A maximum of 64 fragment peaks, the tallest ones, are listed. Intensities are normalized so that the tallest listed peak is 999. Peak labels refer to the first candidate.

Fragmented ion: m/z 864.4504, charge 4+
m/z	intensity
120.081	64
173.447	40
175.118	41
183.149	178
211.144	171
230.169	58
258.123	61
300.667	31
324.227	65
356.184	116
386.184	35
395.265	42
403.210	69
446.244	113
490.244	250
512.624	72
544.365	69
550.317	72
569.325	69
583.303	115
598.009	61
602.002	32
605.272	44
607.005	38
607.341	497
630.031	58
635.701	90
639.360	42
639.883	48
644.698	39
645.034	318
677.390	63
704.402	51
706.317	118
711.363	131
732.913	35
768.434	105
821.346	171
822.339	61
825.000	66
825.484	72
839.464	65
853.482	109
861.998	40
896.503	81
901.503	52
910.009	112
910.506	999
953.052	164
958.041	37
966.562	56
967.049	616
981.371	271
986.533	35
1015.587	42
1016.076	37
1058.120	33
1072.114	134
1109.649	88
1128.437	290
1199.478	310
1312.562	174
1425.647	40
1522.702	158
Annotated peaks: 175.118 y1+, 403.210 y3+, 490.244 y4+, 605.272 y5+, 706.317 y6+, 821.346 y7+, 981.371 y8+, 1128.437 y9+, 1199.478 y10+, 1312.562 y11+, 1425.647 y12+, 1522.702 y13+, 446.244 b2+, 583.303 b3+, 711.363 b4+, 356.184 b4++, 639.883 b7++, 704.402 b8++, 732.913 b9++, 768.434 b10++, 512.624 b10+++, 550.317 b11+++, 853.482 b12++, 569.325 b12+++, 910.506 b13++, 607.341 b13+++, 967.049 b14++, 645.034 b14+++, 677.390 b15+++, 1072.114 b16++, 825.484 b19+++, 386.184 y3-NH3+, 901.503 b13-H2O++, 958.041 b14-H2O++, 183.149 int. PI-CO, 211.144 int. PI, 324.227 int. IPI, 395.265 int. PIIA, 120.081 Imm-F, 230.169 cleaved tag
Leading candidate: (+229.16)-TDHQPIK(+229.16)EGALGNIPIIAFC(+57.02)DTDSPMR
ID confidence: confident, 99%
Modifications: a TMT 6/10/11-plex tag on the N-terminus, a TMT 6/10/11-plex tag on K7 and carbamidomethylation on C20
Chemical formula: C145[13C]8H246N38[15N]2O46S2
Matched intensity: 82%
Bonds covered: 22 of 26
Neutral mass: 3453.772 Da
Order not shown by the fragments: T1-D2, P5-K7, P25-M26

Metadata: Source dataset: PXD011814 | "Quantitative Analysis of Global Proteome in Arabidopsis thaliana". Source species: Arabidopsis thaliana. Quantitative proteomics of Arabidopsis thaliana seedlings comparing the gr1 mutant with wild type. Samples were TMT 6-plex labelled, pooled and fractionated by high pH reverse-phase HPLC, so each run is one fraction of the mixed sample. Liquid nitrogen grinding, urea lysis, TCA precipitation, trypsin digestion, TMT 6-plex labelling, high pH RP-HPLC into 18 fractions, nanoLC-MS/MS on Q Exactive with EASY-nLC 1000. Sample conditions: material: seedling. Digestion enzyme: trypsin. Peptides were fragmented with HCD and the spectra were recorded on Q Exactive.